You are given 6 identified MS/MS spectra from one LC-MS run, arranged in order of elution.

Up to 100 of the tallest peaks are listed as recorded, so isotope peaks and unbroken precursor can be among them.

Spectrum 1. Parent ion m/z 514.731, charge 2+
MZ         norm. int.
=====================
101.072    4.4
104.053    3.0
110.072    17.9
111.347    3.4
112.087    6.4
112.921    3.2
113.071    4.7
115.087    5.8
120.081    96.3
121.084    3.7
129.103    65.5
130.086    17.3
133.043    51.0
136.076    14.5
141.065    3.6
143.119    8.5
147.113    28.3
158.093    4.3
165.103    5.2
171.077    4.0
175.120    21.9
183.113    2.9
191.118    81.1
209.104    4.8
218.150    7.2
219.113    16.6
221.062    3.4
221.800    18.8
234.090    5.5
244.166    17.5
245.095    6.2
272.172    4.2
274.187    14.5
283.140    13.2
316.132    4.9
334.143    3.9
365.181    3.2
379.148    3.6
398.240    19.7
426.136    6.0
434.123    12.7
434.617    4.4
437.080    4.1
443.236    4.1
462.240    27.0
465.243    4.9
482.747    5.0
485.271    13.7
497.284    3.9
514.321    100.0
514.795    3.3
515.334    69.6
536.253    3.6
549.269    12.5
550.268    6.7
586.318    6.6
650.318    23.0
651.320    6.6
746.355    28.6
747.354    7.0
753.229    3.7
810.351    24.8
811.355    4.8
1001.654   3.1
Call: AFC(cam)TSPM(ox)AK
Match probability: 0.99
Peak labels: 104.053: imm. M | 120.081: imm. F | 121.084: imm. F 13C | 129.103: y1-H2O | 130.086: y1-NH3 | 133.043: imm. C(cam) | 147.113: y1 | 191.118: a2 | 218.150: y2 | 219.113: b2 | 245.095: internal PM(ox) | 316.132: internal PM(ox)A | 365.181: y3 | 379.148: b3 | 398.240: y4-CH4SO | 462.240: y4 | 485.271: y5-CH4SO | 549.269: y5 | 550.268: y5 13C | 586.318: y6-CH4SO | 650.318: y6 | 651.320: y6 13C | 746.355: y7-CH4SO | 747.354: y7-CH4SO 13C | 810.351: y7 | 811.355: y7 13C

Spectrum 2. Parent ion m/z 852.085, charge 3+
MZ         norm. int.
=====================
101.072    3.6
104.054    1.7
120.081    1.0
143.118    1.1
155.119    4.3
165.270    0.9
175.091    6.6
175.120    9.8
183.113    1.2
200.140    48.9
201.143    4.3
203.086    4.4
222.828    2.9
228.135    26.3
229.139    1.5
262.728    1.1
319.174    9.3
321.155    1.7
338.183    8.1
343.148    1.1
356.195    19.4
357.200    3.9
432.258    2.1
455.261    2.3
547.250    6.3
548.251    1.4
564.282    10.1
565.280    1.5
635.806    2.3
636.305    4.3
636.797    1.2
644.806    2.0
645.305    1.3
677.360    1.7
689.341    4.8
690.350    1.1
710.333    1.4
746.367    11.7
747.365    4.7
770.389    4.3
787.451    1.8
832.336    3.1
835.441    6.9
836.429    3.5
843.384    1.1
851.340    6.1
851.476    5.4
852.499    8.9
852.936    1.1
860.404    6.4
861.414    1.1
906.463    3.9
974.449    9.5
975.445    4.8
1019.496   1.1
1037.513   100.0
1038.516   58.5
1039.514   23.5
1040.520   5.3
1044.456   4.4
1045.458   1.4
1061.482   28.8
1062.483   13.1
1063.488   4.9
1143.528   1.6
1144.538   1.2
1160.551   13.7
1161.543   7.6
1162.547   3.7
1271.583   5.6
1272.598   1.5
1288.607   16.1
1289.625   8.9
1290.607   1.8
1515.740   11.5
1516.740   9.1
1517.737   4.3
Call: TTLYEGFQRGIQVSNNGPC(cam)LGSR
Match probability: 0.90
Peak labels: 101.072: imm. Q | 120.081: imm. F | 175.120: y1 | 319.174: y3 | 432.258: y4 | 635.806: y12-H2O 2+ | 644.806: y12 2+ | 645.305: y12 2+ 13C | 689.341: y6 | 690.350: y6 13C | 746.367: y7 | 747.365: y7 13C | 843.384: y8-NH3 | 860.404: y8 | 861.414: y8 13C | 974.449: y9 | 975.445: y9 13C | 1044.456: y10-NH3 | 1045.458: y10-NH3 13C | 1061.482: y10 | 1062.483: y10 13C | 1063.488: y10 13C2 | 1143.528: y11-NH3 | 1144.538: y11-NH3 13C | 1160.551: y11 | 1271.583: y12-NH3 | 1288.607: y12

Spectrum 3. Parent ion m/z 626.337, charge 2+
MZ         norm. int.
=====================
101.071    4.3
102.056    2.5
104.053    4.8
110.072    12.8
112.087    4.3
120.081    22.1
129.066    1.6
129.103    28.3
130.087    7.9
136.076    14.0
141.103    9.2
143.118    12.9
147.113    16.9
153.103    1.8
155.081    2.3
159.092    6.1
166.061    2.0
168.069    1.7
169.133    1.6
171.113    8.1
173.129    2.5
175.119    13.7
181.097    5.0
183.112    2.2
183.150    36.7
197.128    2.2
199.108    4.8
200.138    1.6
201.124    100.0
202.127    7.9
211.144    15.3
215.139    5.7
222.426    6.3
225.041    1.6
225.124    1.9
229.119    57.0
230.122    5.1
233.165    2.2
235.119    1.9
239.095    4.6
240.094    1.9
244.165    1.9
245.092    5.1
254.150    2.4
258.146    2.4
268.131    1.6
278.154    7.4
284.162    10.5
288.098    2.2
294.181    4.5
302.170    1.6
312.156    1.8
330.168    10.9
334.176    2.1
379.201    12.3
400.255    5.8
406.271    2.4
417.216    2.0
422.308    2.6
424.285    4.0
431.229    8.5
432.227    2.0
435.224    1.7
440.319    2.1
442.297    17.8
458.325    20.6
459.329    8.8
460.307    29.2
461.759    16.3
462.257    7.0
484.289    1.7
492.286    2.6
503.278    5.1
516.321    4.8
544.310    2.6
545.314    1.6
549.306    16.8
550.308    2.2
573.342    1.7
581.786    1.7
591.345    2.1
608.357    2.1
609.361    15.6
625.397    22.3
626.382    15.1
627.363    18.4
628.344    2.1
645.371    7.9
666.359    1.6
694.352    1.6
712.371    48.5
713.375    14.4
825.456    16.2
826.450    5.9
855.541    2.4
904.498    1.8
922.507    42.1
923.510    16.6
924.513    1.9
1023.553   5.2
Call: DLTPIYGLTMK
Match probability: 0.99
Peak labels: 104.053: imm. M | 129.103: y1-H2O | 130.087: y1-NH3 | 136.076: imm. Y | 143.118: internal GL-CO | 147.113: y1 | 171.113: internal GL | 181.097: internal TP-H2O | 183.150: internal PI-CO | 197.128: internal LT-H2O | 199.108: internal TP | 201.124: a2 | 202.127: a2 13C | 211.144: internal PI | 215.139: internal LT | 229.119: b2 | 230.122: b2 13C | 278.154: y2 | 302.170: a3 | 312.156: b3-H2O | 330.168: b3 | 334.176: internal IYG | 379.201: y3 | 431.229: internal PIYG | 435.224: internal YGLT | 461.759: y8 2+ | 462.257: y8 2+ 13C | 492.286: y4 | 503.278: y9-H2O 2+ | 544.310: internal PIYGL | 545.314: internal PIYGL 13C | 549.306: y5 | 550.308: y5 13C | 712.371: y6 | 713.375: y6 13C | 825.456: y7 | 904.498: y8-H2O | 922.507: y8 | 923.510: y8 13C | 924.513: y8 13C2 | 1023.553: y9

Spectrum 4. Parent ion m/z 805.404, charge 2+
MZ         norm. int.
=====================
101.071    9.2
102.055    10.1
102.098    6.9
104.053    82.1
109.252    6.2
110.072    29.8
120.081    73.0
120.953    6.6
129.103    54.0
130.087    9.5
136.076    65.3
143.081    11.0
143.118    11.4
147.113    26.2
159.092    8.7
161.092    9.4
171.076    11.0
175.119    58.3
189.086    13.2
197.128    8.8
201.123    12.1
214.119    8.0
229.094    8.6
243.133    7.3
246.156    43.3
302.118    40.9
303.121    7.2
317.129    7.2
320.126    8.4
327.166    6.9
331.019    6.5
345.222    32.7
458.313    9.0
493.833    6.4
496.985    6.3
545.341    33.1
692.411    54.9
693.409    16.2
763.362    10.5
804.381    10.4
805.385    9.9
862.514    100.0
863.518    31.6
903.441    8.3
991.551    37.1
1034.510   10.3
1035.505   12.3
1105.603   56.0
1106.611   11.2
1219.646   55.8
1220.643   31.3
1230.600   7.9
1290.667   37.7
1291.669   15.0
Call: STMANNEGLFSLVAR
Match probability: 0.99
Peak labels: 102.055: imm. E | 104.053: imm. M | 120.081: imm. F | 161.092: a2 | 171.076: b2-H2O | 175.119: y1 | 189.086: b2 | 201.123: internal SL | 229.094: internal NN | 246.156: y2 | 302.118: b3-H2O | 303.121: b3-H2O 13C | 317.129: internal MAN | 320.126: b3 | 345.222: y3 | 458.313: y4 | 545.341: y5 | 692.411: y6 | 693.409: y6 13C | 862.514: y8 | 863.518: y8 13C | 991.551: y9 | 1105.603: y10 | 1106.611: y10 13C | 1219.646: y11 | 1220.643: y11 13C | 1290.667: y12 | 1291.669: y12 13C

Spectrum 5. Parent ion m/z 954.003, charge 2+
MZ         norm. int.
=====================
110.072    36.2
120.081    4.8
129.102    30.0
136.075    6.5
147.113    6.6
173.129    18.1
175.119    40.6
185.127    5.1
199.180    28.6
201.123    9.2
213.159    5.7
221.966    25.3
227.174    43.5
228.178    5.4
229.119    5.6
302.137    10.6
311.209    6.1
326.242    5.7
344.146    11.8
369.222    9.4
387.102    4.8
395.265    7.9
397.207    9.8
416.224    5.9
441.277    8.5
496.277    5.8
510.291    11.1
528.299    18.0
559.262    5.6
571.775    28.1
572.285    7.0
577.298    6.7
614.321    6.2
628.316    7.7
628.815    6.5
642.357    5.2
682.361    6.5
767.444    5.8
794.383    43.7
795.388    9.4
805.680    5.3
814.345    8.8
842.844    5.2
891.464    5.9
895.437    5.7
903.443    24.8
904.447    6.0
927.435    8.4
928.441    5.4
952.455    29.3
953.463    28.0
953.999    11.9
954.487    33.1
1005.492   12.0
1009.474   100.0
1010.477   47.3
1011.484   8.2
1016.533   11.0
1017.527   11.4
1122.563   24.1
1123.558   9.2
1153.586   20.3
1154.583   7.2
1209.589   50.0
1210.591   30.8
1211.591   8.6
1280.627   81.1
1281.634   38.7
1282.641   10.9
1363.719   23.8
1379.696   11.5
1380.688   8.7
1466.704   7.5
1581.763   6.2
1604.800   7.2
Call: LLVDSVASLGGTPLYMDR
Match probability: 0.99
Peak labels: 136.075: imm. Y | 173.129: internal SL-CO | 175.119: y1 | 199.180: a2 | 201.123: internal SL | 213.159: internal LV | 227.174: b2 | 228.178: b2 13C | 302.137: internal VDS | 326.242: b3 | 441.277: b4 | 510.291: b5-H2O | 528.299: b5 | 794.383: y6 | 795.388: y6 13C | 895.437: y7 | 953.999: prec 2+ | 1009.474: y9 | 1010.477: y9 13C | 1011.484: y9 13C2 | 1122.563: y10 | 1123.558: y10 13C | 1209.589: y11 | 1210.591: y11 13C | 1211.591: y11 13C2 | 1280.627: y12 | 1281.634: y12 13C | 1282.641: y12 13C2 | 1379.696: y13 | 1380.688: y13 13C | 1466.704: y14 | 1581.763: y15

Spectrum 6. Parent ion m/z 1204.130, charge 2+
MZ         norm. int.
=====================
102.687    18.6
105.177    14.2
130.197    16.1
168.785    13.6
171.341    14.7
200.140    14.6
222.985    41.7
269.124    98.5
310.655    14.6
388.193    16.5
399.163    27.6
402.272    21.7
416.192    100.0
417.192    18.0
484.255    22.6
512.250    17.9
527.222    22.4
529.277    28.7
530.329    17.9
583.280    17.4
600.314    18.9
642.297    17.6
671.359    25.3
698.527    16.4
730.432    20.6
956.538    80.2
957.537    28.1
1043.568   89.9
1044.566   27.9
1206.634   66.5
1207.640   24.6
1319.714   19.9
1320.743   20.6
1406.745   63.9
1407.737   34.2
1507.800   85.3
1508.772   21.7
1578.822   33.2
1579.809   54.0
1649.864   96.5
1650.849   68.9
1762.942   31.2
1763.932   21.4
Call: VEPGNFIAATSLYSPESIQAIAK isolated at M+1
Match probability: 0.85
Other candidates: other 0.15
Peak labels: 200.140: y2-H2O | 269.124: internal PGN | 402.272: y4 | 416.192: internal PGNF | 417.192: internal PGNF 13C | 529.277: internal PGNFI | 530.329: y5 | 600.314: internal PGNFIA | 730.432: y7 | 956.538: y9 | 957.537: y9 13C | 1043.568: y10 | 1044.566: y10 13C | 1206.634: y11 | 1207.640: y11 13C | 1319.714: y12 | 1406.745: y13 | 1407.737: y13 13C | 1507.800: y14 | 1578.822: y15 | 1649.864: y16 | 1762.942: y17 | 1763.932: y17 13C

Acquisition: The biological source of the sample is Homo sapiens. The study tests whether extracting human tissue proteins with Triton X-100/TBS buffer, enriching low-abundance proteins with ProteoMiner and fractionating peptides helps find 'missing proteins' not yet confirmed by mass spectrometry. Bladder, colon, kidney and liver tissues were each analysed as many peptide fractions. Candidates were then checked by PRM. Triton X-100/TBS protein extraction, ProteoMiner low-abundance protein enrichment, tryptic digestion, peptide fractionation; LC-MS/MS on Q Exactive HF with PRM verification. Fragmentation was done with HCD.